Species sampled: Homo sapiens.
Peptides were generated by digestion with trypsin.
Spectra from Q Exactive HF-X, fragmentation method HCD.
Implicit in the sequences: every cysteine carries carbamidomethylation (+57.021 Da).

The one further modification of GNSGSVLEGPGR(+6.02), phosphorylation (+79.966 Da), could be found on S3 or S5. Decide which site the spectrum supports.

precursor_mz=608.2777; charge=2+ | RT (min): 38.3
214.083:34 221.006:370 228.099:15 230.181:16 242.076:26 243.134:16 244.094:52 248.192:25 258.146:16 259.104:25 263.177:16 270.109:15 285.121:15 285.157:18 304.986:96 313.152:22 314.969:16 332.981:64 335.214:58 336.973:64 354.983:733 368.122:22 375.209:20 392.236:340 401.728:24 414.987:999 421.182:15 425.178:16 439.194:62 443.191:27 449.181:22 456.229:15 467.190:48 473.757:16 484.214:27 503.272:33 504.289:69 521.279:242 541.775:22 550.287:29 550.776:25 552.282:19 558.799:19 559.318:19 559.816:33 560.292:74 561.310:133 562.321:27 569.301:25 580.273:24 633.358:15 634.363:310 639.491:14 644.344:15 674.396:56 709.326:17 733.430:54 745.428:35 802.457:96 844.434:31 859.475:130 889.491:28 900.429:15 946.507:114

Looking at b3 at 259.104 and y8 at 900.429, the match is with S5, not with S3. The peptide is GNSGS(+79.97)VLEGPGR(+6.02), with the modification on S5.

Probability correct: 99%
Annotated peaks:
m/z 242.076: b3-NH3
m/z 259.104: b3
m/z 335.214: y3
m/z 375.209: y4-NH3
m/z 392.236: y4
m/z 401.728: y8-H3PO4^2
m/z 473.757: y10-H3PO4^2
m/z 484.214: b6-H3PO4
m/z 503.272: y5-H2O
m/z 521.279: y5
m/z 634.363: y6
m/z 733.430: y7
m/z 802.457: y8-H3PO4
m/z 859.475: y9-H3PO4
m/z 900.429: y8
m/z 946.507: y10-H3PO4